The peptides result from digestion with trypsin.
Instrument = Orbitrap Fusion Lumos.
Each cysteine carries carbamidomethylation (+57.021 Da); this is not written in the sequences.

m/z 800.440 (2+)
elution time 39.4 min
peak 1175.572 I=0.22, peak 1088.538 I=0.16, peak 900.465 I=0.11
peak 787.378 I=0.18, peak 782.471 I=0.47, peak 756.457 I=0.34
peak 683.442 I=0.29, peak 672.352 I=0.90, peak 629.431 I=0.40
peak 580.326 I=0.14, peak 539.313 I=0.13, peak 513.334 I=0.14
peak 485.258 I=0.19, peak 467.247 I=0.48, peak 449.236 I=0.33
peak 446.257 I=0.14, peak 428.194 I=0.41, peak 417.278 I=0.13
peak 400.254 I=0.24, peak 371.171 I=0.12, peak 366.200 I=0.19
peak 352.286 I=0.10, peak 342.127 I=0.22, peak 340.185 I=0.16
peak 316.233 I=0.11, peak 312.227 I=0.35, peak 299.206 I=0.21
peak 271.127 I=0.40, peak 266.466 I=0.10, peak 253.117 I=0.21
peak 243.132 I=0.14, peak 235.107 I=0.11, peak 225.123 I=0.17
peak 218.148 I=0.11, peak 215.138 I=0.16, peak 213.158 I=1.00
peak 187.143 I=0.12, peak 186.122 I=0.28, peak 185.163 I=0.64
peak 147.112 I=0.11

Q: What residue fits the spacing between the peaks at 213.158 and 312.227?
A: The gap is 99.069, which matches valine (V), residue mass 99.068.

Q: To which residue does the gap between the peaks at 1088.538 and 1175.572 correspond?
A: The observed gap, 87.034, agrees with the residue mass of serine (S), 87.032.

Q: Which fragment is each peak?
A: 147.112 (y1) | 218.148 (y2) | 446.257 (y4) | 672.352 (y6) | 787.378 (y7) | 900.465 (y8) | 1088.538 (y10) | 1175.572 (y11) | 213.158 (b2) | 312.227 (b3) | 185.163 (a2) | 342.127 (internal-DPE)

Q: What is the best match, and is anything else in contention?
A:
  VIVLSSTIDPEDLAK: very high, 99%

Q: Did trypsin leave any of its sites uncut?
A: No.

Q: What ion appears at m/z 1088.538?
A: mz=1088.538; ion=y10; description=the last 10 residues (STIDPEDLAK), charge 1+

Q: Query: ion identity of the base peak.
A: The ion b2 gives the peak at m/z 213.158; it corresponds to the first 2 residues (VI), charge 1+.

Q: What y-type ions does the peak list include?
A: y1, y2, y4, y6, y7, y8, y10 and y11.